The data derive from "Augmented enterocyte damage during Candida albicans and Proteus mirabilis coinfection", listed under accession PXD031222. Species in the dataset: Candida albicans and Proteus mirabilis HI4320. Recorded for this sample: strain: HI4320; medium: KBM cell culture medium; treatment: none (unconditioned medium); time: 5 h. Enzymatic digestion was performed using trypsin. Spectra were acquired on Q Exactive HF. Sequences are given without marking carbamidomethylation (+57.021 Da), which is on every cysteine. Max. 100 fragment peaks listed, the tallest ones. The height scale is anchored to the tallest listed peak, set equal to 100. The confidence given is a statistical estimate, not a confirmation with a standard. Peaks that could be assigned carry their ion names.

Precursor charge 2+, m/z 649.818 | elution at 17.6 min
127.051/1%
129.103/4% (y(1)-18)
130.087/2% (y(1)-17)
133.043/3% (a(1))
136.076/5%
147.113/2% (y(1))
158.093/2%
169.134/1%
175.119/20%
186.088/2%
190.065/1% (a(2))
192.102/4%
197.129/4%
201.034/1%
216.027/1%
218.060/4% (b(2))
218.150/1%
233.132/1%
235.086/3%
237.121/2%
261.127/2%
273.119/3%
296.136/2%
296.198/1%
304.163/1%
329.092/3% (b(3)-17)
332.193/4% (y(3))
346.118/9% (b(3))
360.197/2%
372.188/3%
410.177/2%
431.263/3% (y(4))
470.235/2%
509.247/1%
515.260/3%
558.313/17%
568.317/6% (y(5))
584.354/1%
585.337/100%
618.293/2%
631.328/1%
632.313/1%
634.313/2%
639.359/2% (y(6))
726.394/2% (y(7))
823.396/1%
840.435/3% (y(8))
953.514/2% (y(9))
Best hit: CGQLNSAHVGQK, firm
Elemental formula: C52H87N19O18S; Intensity explained: 20%; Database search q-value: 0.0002; Protein match: Aspartate--tRNA ligase (aspS, B4ETP3); Organism: Proteus mirabilis; Neutral mass: 1297.621 Da; Cleavage: one end was not made by the enzyme; Stretches of unproven order: C1-G2, G10-Q11